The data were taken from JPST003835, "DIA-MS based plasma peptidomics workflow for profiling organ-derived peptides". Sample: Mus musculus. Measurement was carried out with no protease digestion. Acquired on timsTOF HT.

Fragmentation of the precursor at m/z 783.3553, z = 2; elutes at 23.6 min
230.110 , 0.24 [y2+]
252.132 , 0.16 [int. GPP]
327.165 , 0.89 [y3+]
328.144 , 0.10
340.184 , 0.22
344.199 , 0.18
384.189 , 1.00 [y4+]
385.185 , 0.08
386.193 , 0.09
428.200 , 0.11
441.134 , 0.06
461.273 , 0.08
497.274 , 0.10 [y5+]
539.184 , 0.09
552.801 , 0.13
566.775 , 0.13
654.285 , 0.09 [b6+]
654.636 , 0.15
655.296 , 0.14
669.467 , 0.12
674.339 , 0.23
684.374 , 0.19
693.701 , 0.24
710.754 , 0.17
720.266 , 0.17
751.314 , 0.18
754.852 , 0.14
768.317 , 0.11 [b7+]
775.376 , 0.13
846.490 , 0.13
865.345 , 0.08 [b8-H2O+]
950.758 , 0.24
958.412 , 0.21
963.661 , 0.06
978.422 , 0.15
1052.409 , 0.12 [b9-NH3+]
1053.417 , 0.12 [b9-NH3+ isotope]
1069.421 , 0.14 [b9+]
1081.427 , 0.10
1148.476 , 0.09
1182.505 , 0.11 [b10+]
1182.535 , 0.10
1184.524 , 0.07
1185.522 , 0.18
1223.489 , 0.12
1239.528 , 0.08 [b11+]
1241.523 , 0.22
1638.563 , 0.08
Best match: [-17.0265]-QNGKDQNDWIGPPN - strong
Mods: cyclisation to pyroglutamate on the N-terminus; Elemental formula: C67H96N20O24; Monoisotopic mass: 1564.6906 Da; Error: +3.5 ppm; Share of listed intensity explained: 40%; Stretches of unproven order: Q1-Q6, D8-W9, P13-N14